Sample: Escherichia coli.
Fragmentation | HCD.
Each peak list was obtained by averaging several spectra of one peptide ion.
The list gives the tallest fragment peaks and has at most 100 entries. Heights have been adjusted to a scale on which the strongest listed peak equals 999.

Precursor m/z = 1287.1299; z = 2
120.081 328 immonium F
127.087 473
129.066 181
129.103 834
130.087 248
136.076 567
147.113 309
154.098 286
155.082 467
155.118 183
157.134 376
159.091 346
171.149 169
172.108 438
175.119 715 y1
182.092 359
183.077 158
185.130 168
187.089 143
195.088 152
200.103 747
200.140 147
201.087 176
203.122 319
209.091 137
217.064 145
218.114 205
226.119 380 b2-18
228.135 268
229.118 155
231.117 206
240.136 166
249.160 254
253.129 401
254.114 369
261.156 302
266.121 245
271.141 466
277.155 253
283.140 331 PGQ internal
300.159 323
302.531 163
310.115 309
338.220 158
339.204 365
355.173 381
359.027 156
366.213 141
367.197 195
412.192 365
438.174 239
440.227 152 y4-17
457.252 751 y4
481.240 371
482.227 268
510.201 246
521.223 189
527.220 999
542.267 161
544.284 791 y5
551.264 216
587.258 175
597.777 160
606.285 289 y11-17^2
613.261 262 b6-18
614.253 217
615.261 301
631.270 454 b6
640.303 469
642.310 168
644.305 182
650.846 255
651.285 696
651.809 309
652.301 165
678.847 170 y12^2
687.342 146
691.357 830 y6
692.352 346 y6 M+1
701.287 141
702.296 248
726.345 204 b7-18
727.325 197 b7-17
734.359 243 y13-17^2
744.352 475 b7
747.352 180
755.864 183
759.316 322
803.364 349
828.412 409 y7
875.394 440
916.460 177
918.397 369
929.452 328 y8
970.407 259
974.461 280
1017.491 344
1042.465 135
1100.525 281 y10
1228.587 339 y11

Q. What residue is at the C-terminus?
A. R (arginine).

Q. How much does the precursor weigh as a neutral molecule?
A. Take the m/z, subtract 1.00728, multiply what remains by 2, and you get 2572.245 Da.

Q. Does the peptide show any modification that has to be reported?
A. Yes, it has oxidation on M8.

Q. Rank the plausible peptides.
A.
1) KDDGNTIM(ox)VVQKQGNTHFSPGQR 0.99

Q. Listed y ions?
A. y1, y4, y5, y6, y7, y8, y10, y11 and y12.

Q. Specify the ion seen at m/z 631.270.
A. The annotation at m/z 631.270 is b6, which stands for the first 6 residues (KDDGNT), charge 1+.

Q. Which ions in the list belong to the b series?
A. b6 and b7.